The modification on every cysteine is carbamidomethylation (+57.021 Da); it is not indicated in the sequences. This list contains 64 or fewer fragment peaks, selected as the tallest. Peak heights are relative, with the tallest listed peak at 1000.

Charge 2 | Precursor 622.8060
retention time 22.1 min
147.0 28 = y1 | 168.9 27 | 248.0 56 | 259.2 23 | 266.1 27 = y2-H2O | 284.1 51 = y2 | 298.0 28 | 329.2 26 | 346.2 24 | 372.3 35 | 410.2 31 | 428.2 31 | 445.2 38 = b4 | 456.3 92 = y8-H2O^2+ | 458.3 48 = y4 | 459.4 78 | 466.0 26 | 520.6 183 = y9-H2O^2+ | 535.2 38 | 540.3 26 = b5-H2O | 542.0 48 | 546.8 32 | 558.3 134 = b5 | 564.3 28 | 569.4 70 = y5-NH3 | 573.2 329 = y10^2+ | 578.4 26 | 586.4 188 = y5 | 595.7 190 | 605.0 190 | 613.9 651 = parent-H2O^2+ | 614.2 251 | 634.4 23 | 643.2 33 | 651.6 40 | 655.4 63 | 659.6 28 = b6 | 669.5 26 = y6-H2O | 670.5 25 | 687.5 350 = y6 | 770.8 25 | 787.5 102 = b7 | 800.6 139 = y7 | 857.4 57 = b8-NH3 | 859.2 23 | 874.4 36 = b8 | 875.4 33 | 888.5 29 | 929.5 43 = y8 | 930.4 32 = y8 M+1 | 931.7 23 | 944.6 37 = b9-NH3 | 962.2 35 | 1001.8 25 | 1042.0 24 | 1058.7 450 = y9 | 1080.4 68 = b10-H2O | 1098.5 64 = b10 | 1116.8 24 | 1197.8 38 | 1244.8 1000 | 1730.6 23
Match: VSEELTQSSHK, 99%
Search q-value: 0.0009; From protein: Chaperone protein DnaK (dnaK, A0A975GEU7); Organism: Desulfonema limicola

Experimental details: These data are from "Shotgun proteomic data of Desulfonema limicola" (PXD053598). Material from Desulfonema limicola str. Jadebusen was analysed. Proteins were digested with trypsin. The peptides were measured on Bruker Daltonics amaZon series. Fragments were measured at unit resolution, so match them within 0.5 m/z.